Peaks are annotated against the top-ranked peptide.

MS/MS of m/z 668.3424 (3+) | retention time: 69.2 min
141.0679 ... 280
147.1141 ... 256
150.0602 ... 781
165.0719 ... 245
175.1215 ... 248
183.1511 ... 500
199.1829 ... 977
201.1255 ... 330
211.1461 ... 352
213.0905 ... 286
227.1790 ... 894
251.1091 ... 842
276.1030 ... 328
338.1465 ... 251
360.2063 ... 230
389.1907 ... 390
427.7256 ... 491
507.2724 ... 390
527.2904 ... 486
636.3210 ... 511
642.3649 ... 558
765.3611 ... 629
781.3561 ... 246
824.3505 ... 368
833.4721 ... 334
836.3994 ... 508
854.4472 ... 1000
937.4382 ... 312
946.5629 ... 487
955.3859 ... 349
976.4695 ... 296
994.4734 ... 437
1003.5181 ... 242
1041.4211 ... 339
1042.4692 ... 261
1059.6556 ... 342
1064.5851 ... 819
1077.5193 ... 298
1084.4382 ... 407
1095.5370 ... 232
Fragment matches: y1 at 175.1215, a2 at 199.1829, b2 at 227.1790, y3 at 360.2063, y4 at 507.2724, y5 at 636.3210, y6 at 765.3611, y7 at 836.3994, y8 at 937.4382, y9-H2O at 976.4695, y9 at 994.4734, y10-H2O at 1077.5193, y10 at 1095.5370
Candidates, best first:
1. IIVFYGSQTGTAEEFANR (very likely, 90%)
Mods: none | Molecular formula: C90H135N23O29 | Calculated monoisotopic mass: 2001.9796 Da | Matched intensity: 34% | Bonds covered: 10 of 17 | Source protein: NADPH--cytochrome P450 reductase (POR, P16435) | Position in protein: 80-97 | Species: Homo sapiens | Measured neutral mass: 2002.005 Da | Specificity: one end was not made by the enzyme | Residues the ladder does not order: V3-Q8, A16-N17

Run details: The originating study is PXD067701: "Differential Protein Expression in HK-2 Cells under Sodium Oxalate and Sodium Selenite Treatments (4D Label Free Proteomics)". Sampled organism(s): Homo sapiens. Conditions of this sample: strain: HK-2; material: cells. Peptides were generated by digestion with trypsin. Spectra were acquired by HCD fragmentation; the instrument was Q Exactive.